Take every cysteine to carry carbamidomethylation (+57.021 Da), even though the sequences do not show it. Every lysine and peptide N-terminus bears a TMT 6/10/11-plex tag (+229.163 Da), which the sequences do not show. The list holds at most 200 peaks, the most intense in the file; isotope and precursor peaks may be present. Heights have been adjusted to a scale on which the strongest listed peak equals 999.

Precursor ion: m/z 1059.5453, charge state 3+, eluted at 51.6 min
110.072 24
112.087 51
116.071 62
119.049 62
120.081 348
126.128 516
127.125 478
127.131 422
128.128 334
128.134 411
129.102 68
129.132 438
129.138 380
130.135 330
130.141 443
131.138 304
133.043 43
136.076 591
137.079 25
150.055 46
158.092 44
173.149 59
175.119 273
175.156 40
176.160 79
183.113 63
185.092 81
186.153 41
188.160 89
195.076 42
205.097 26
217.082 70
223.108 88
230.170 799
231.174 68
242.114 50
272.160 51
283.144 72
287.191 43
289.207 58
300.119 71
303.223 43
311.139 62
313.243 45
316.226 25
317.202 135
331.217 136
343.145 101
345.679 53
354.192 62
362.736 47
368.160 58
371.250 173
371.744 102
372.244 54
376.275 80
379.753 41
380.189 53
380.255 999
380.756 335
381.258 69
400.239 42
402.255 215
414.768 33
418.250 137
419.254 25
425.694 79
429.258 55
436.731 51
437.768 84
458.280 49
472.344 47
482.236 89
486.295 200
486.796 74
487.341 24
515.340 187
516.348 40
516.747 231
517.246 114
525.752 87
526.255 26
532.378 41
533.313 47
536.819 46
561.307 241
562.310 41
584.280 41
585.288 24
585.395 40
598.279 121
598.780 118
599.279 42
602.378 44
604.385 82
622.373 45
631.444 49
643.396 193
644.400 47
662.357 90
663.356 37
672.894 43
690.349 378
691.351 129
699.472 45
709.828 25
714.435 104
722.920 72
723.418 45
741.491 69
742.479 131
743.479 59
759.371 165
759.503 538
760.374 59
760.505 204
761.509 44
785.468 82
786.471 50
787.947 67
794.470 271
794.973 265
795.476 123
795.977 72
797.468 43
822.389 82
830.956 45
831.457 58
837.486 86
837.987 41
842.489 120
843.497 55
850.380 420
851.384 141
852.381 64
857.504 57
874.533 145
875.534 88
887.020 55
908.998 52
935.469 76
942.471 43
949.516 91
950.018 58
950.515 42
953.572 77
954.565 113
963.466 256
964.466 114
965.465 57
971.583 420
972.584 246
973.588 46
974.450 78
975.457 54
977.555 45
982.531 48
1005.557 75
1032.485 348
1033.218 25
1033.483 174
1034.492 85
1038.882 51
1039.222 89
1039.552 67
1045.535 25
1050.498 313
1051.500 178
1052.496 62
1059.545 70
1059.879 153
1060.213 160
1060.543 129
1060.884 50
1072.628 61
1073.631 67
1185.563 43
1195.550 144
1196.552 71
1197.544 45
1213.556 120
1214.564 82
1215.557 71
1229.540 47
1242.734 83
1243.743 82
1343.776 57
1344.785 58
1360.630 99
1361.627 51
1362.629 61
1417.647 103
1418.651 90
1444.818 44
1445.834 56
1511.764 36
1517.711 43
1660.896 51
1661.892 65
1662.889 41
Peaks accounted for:
  175.119 y1 +R
  532.378 y2 +K
  631.444 y3 +V
  316.226 y3++
  759.503 y4 +Q
  380.255 y4++
  874.533 y5 +D
  437.768 y5++
  971.583 y6 +P
  486.295 y6++
  1072.628 y7 +T
  536.819 y7++
  1242.734 y9 +GL
  1343.776 y10 +T
  1444.818 y11 +T
  722.920 y11++
  1660.896 y13 +SE
  830.956 y13++
  908.998 y15++ +GV
  982.531 y16++ +F
  317.202 b1 +S
  418.250 b2 +T
  561.307 b3 +E[+14.0157]
  690.349 b4 +E
  850.380 b5 +C
  963.466 b6 +L
  1050.498 b7 +S
  1213.556 b8 +Y
  1360.630 b9 +F
  1417.647 b10 +G
  158.092 y1-NH3
  741.491 y4-H2O
  742.479 y4-NH3
  371.744 y4-NH3++
  857.504 y5-NH3
  429.258 y5-NH3++
  953.572 y6-H2O
  400.239 b2-H2O
  1032.485 b7-H2O
  1195.550 b8-H2O
  289.207 a1
  533.313 a3
  662.357 a4
  822.389 a5
  935.469 a6
  1185.563 a8
  1059.545 parent+++
  205.097 int. FG
  217.082 int. SE
  272.160 int. TGL
  283.144 int. YF-CO
  311.139 int. YF
  368.160 int. YFG
  585.395 int. QVK
  797.468 int. PDQVK
  112.087 imm R-NH3
  120.081 imm F
  133.043 imm C(cam)
  136.076 imm Y
  230.170 whole tag
  126.128 reporter ion
  127.125 reporter ion
  127.131 reporter ion
  128.128 reporter ion
  128.134 reporter ion
  129.132 reporter ion
  129.138 reporter ion
  130.135 reporter ion
  130.141 reporter ion
  131.138 reporter ion
  137.079 imm Y M+1
  231.174 whole tag M+1
  372.244 y4-NH3++ M+1
  380.756 y4++ M+1
  381.258 y4++ M+2
  419.254 b2 M+1
  486.796 y6++ M+1
  562.310 b3 M+1
  663.356 a4 M+1
  691.351 b4 M+1
  723.418 y11++ M+1
  743.479 y4-NH3 M+1
  760.505 y4 M+1
  761.509 y4 M+2
  831.457 y13++ M+1
  851.384 b5 M+1
  852.381 b5 M+2
  875.534 y5 M+1
  964.466 b6 M+1
  965.465 b6 M+2
  972.584 y6 M+1
  973.588 y6 M+2
  1033.483 b7-H2O M+1
  1034.492 b7-H2O M+2
  1051.500 b7 M+1
  1052.496 b7 M+2
  1059.879 parent+++ M+1
  1060.213 parent+++ M+2
  1060.543 parent+++ M+3
  1073.631 y7 M+1
  1196.552 b8-H2O M+1
  1214.564 b8 M+1
  1215.557 b8 M+2
  1243.743 y9 M+1
  1344.785 y10 M+1
  1361.627 b9 M+1
  1362.629 b9 M+2
  1418.651 b10 M+1
  1445.834 y11 M+1
  1661.892 y13 M+1
  1662.889 y13 M+2
Match: STE[+14.0157]ECLSYFGVSETTGLTPDQVKR
Posterior probability: 90%
Calculated monoisotopic mass: 3175.6113 Da; Precursor error: +0.9 ppm; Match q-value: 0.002; Protein match: Sarcoplasmic/endoplasmic reticulum calcium ATPase 1 (Atp2a1, Q8R429); Order taken from the database: S12-E13, G16-L17

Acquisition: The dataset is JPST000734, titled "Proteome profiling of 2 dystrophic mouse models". Sample species: Mus musculus. The sample: strain: C57BL/6 background; material: tibialis anterior muscle; health: mixed: healthy and Duchenne muscular dystrophy models; multiplexed genotypes: wild type, mdx, mdx52 (3 mice each); fraction: IEF fraction 51. Digest: trypsin. How were the spectra acquired? On Q Exactive, using HCD.